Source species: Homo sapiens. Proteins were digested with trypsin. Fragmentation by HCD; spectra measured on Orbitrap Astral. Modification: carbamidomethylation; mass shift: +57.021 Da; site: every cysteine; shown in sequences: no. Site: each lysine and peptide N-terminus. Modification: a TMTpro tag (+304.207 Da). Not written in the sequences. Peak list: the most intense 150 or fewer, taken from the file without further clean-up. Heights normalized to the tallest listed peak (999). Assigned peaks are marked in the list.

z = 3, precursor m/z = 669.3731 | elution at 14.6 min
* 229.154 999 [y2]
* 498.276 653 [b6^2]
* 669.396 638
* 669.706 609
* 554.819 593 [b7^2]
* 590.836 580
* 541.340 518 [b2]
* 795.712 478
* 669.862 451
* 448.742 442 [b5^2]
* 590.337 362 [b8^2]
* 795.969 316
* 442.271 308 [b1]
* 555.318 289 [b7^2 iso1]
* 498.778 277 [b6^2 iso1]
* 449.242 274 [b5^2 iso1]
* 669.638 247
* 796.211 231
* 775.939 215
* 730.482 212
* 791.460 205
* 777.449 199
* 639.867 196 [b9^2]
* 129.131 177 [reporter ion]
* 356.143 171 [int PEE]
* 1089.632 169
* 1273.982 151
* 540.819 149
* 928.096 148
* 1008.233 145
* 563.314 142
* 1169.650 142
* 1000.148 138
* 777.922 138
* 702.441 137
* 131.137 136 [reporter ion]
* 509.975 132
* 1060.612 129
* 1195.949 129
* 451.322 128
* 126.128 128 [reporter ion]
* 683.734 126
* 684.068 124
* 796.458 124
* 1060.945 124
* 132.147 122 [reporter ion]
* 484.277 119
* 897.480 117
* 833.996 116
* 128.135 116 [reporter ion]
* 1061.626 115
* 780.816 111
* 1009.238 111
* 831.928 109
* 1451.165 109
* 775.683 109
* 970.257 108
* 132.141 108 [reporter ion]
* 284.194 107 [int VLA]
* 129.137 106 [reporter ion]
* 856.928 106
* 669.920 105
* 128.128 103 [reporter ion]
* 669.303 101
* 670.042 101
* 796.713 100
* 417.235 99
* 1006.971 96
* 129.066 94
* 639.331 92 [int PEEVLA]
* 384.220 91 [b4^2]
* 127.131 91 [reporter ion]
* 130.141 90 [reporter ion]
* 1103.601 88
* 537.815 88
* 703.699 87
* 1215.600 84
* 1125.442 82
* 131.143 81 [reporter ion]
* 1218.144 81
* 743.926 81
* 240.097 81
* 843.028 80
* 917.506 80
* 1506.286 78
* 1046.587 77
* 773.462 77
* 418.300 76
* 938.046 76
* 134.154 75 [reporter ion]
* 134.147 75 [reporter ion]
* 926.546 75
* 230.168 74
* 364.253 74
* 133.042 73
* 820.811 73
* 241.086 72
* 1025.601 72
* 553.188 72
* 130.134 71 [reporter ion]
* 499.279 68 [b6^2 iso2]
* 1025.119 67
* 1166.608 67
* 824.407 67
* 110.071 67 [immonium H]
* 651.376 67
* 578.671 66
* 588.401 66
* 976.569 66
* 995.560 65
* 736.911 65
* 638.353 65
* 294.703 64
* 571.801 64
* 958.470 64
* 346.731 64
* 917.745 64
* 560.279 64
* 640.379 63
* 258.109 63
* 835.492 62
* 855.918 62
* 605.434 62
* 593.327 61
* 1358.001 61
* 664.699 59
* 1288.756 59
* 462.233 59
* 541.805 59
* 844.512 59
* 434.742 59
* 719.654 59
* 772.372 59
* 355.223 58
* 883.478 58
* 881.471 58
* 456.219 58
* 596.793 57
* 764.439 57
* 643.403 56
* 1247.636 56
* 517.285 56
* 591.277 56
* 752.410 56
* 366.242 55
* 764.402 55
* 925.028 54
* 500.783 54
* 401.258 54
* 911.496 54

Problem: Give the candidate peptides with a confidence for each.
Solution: HVPEEVLAVLEQEPI
Certainty: 99%

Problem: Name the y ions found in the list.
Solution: y2.